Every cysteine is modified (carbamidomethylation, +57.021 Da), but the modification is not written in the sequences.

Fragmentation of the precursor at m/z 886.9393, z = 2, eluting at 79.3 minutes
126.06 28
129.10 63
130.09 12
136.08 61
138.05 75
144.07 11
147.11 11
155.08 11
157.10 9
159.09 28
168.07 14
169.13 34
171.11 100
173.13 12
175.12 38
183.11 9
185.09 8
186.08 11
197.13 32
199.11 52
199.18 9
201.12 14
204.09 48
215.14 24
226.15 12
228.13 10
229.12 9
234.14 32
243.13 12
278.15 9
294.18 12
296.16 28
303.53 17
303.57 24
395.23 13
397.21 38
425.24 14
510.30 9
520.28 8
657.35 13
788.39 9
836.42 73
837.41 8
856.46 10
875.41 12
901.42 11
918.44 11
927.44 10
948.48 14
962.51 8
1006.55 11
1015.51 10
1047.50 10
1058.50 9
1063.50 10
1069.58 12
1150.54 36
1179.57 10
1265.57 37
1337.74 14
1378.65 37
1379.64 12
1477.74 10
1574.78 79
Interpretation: TPPVLDSDGSFFLYSK (confidence 0.99)
Formula: C83H121N17O26 | Bond coverage: 13 of 15 | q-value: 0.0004 | Precursor neutral mass: 1771.864 Da | Peptide ends: one end was not made by the enzyme
Peak identities:
129.10  y1-H2O
130.09  y1-NH3
136.08  Imm-Y
147.11  y1
169.13  internal PV-CO
171.11  a2
197.13  internal PV
199.11  b2
201.12  internal LD-CO
229.12  internal LD
234.14  y2
278.15  b3-H2O
294.18  internal PPV
296.16  b3
395.23  b4
397.21  y3
425.24  internal PVLD
510.30  y4
657.35  y5
836.42  y15 2+
948.48  y8
1063.50  y9
1150.54  y10
1265.57  y11
1378.65  y12
1477.74  y13
1574.78  y14

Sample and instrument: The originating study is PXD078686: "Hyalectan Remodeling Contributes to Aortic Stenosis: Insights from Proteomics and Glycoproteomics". The analysed material came from Homo sapiens. Sample details: material: aortic valve leaflet; extract: 4 M guanidine hydrochloride extract (core matrisome), deglycosylated. Protein cleavage by trypsin. Spectra were recorded on Q Exactive HF using HCD fragmentation.